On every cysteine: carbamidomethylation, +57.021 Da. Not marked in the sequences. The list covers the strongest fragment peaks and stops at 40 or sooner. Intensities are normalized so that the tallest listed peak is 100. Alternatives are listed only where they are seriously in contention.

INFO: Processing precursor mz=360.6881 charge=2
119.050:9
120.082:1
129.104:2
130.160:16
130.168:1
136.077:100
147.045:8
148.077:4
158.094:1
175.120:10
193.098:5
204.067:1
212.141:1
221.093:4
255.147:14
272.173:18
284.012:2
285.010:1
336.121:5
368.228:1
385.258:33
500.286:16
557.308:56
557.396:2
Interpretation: YGDIPR
P(correct): 99%
PTMs: none; Calculated monoisotopic mass: 719.3602 Da; Error: +2.0 ppm; Backbone bonds with an ion: 5 of 5; Observed mass: 719.362 Da
Labelled peaks: 136.077: immonium Y, 158.094: y(1)-17, 175.120: y(1), 193.098: a(2), 221.093: b(2), 255.147: y(2)-17, 272.173: y(2), 336.121: b(3), 368.228: y(3)-17, 385.258: y(3), 500.286: y(4), 557.308: y(5)

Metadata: The sample derives from Homo sapiens. Note that fragmentation was by HCD.